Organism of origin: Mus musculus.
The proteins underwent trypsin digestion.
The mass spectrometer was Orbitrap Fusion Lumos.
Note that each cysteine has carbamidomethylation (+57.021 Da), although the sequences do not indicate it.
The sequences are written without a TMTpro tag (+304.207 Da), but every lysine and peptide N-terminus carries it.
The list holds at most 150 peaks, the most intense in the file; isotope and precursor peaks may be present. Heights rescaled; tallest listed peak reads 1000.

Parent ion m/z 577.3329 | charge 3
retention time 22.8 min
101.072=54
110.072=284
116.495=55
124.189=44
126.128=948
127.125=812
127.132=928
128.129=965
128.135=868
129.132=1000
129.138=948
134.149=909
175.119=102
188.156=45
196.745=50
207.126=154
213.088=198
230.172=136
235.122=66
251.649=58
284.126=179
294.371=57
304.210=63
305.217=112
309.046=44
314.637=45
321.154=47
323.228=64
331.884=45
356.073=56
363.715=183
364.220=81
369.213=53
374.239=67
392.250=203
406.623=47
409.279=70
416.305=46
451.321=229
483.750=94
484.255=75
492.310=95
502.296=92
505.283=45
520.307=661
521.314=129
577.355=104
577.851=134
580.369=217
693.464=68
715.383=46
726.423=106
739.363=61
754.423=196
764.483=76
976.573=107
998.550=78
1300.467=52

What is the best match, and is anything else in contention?
* SQPHPDAIEK (0.99)

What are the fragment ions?
451.321  y1 +K
580.369  y2 +E
693.464  y3 +I
764.483  y4 +A
976.573  y6 +PD
392.250  b1 +S
520.307  b2 +Q
754.423  b4 +PH
483.750  b6^2 +PD
374.239  y4-NH3^2
502.296  b2-H2O
492.310  a2
726.423  a4
207.126  internal-PH-CO
213.088  internal-PD
235.122  internal-PH
284.126  internal-PDA
101.072  Imm-Q
110.072  Imm-H
305.217  cleaved tag
126.128  reporter
127.125  reporter
127.132  reporter
128.129  reporter
128.135  reporter
129.132  reporter
129.138  reporter
134.149  reporter
484.255  b6^2 M+1
521.314  b2 M+1

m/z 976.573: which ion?
Ion y6 is the peak at m/z 976.573: the last 6 residues (PDAIEK), charge 1+.

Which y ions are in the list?
y1, y2, y3, y4 and y6.

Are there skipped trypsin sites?
None.

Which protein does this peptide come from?
Stonin-2 (Ston2, Q8BZ60), residues 372 to 381.